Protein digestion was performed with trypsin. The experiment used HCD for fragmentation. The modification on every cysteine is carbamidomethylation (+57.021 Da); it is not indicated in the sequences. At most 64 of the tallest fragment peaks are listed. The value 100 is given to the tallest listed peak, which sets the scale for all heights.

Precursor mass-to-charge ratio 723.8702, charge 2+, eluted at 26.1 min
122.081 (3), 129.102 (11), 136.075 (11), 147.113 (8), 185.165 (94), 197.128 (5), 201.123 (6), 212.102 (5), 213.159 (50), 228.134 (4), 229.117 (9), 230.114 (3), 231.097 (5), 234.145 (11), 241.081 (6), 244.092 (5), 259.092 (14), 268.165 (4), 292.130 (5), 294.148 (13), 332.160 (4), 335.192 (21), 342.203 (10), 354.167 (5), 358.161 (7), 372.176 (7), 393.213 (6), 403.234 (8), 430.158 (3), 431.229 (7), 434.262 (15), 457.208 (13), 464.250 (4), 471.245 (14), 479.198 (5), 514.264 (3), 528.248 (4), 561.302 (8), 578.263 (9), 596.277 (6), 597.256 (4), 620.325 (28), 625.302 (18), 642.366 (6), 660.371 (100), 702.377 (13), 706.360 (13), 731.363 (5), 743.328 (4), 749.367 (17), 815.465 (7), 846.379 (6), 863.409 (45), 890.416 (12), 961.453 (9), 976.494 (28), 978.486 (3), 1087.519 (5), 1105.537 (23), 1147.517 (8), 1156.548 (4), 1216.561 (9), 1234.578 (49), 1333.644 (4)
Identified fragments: 129.102 (y(1)-H2O+) | 147.113 (y(1)+) | 185.165 (a(2)+) | 201.123 (internal VT) | 213.159 (b(2)+) | 228.134 (internal LN) | 229.117 (internal VE) | 231.097 (internal EE-CO) | 234.145 (y(2)+) | 241.081 (internal EE-H2O) | 244.092 (internal NE) | 259.092 (internal EE) | 335.192 (y(3)+) | 342.203 (b(3)+) | 354.167 (internal EEL-H2O) | 358.161 (internal VEE) | 372.176 (internal EEL) | 430.158 (internal NEGE) | 434.262 (y(4)+) | 471.245 (b(4)+) | 620.325 (y(6)+) | 731.363 (y(7)-H2O+) | 749.367 (y(7)+) | 846.379 (y(8)-NH3+) | 863.409 (y(8)+) | 976.494 (y(9)+) | 1087.519 (y(10)-H2O+) | 1105.537 (y(10)+) | 1216.561 (y(11)-H2O+) | 1234.578 (y(11)+) | 1333.644 (y(12)+)
Proposed peptide: LVEELNEGEVTSK
Estimated confidence: secure, 99%
Calculated mass: 1445.7250 Da | Order not shown by the fragments: G8-E9